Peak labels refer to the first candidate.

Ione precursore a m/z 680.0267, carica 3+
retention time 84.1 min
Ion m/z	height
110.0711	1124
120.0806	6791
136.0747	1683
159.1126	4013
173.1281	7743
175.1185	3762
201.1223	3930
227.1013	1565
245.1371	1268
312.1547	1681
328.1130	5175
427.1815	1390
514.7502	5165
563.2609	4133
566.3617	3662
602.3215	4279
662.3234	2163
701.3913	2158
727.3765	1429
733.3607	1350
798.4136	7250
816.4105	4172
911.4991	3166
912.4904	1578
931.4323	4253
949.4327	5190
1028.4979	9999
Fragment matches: 175.1185 is y1 | 602.3215 is y5 | 701.3913 is y6 | 816.4105 is y7 | 931.4323 is y8 | 1028.4979 is y9 | 514.7502 is y9++ | 727.3765 is b6 | 798.4136 is b7 | 911.4991 is b8 | 312.1547 is VPD internal | 328.1130 is PDD internal | 427.1815 is VPDD internal | 110.0711 is Imm-H | 136.0747 is Imm-Y
Peptide: YAIHELALVPDDVAEQVR (confidence 0.99)
PTMs: none; Elemental formula: C91H144N24O29; Precursor mass error: +2.5 ppm; Matched intensity: 57%; Neutral mass: 2037.058 Da

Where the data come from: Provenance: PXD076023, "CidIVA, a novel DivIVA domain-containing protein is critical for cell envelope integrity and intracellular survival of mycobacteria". Sample conditions: organism: Mycobacterium smegmatis; material: cell lysate immunoprecipitate; treatment: anti-FLAG pull-down; time: 12 h growth. Protease for the digest: trypsin. The mass spectrometer used was orbitrap, with HCD as the fragmentation method.